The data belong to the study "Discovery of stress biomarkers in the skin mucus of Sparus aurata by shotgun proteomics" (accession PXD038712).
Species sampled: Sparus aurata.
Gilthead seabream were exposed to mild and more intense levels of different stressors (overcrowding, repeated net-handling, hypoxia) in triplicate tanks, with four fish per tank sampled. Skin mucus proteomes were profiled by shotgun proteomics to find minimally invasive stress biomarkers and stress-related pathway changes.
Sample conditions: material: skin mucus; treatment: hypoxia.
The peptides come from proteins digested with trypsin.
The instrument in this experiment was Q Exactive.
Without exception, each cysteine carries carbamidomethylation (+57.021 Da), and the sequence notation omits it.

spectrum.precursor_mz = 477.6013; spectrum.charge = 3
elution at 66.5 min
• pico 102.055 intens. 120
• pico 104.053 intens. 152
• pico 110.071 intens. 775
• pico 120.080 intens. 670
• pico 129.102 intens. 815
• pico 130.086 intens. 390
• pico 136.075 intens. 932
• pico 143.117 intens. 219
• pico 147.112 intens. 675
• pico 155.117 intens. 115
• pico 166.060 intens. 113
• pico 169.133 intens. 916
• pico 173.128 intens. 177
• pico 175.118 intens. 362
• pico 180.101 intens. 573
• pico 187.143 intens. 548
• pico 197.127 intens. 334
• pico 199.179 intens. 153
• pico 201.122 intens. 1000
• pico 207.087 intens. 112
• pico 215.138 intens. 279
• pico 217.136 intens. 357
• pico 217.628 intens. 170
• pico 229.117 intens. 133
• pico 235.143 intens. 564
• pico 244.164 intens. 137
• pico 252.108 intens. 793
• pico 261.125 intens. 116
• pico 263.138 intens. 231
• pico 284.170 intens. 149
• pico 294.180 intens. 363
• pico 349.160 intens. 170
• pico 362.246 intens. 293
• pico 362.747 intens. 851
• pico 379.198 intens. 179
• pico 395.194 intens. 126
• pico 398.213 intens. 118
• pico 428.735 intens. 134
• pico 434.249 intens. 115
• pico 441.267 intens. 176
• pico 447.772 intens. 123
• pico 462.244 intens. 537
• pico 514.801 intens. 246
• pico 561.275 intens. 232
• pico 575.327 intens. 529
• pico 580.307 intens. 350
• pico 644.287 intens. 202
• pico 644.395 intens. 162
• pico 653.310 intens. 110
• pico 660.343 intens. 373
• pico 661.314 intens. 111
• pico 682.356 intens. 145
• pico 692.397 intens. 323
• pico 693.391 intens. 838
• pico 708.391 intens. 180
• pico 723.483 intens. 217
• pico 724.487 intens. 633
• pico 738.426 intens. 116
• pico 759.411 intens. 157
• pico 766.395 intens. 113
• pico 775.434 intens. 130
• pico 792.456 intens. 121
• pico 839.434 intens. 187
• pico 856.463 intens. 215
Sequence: HNPLLPVVYNHK [99%]
PTMs: none
Calculated mass: 1429.7830 Da
Precursor error: -0.7 ppm
Bond coverage: 10 of 11
Organism: Sparus aurata
Peaks accounted for:
  136.075 immonium Y
  129.102 y1-H2O
  252.108 b2
  110.071 immonium H
  147.112 y1
  462.244 b4
  575.327 b5
  130.086 y1-NH3
  660.343 y5
  561.275 y4
  856.463 y7
  839.434 y7-NH3
  349.160 b3
  759.411 y6
  284.170 y2
  428.735 y7²⁺
  398.213 y3
  434.249 a4